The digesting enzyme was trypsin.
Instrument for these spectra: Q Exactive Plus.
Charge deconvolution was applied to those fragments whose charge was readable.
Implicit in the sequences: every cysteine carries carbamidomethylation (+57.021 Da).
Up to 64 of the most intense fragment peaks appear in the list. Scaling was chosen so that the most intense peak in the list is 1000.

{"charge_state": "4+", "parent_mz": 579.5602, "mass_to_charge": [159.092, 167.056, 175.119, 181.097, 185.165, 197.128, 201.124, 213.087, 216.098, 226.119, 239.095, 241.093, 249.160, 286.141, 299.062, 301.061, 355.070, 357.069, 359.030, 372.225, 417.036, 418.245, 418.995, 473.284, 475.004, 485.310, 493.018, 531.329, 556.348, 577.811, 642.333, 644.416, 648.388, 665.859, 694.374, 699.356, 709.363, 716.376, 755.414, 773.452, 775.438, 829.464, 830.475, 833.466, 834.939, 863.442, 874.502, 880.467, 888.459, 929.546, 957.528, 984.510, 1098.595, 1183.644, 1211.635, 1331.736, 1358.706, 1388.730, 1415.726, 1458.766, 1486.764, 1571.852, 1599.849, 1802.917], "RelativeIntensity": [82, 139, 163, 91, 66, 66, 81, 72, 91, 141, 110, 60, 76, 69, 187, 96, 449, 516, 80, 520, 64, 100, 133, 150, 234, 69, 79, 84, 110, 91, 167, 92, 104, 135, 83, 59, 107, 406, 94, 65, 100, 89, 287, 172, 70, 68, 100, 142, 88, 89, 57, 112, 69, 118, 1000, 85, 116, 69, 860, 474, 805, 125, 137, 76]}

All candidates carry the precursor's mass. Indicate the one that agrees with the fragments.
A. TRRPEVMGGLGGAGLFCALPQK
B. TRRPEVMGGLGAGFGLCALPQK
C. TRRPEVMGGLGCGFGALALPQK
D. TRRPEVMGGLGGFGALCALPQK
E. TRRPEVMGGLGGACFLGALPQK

D, peptide TRRPEVMGGLGGFGALCALPQK. Series b and y, matched ions: 11 for A, 11 for B, 7 for C, 14 for D and 8 for E.

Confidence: 0.99
Assigned peaks: PQ internal (226.119); y3 (372.225); y4 (485.310); y5 (556.348); b11^2 (577.811); y6-17 (699.356); y6 (716.376); y7 (829.464); y9 (957.528); b9 (984.510); y21-18^2 (1098.595); a12 (1183.644); b12 (1211.635); b13 (1358.706); y14 (1388.730); b14 (1415.726); a15 (1458.766); b15 (1486.764); a16 (1571.852); b16 (1599.849)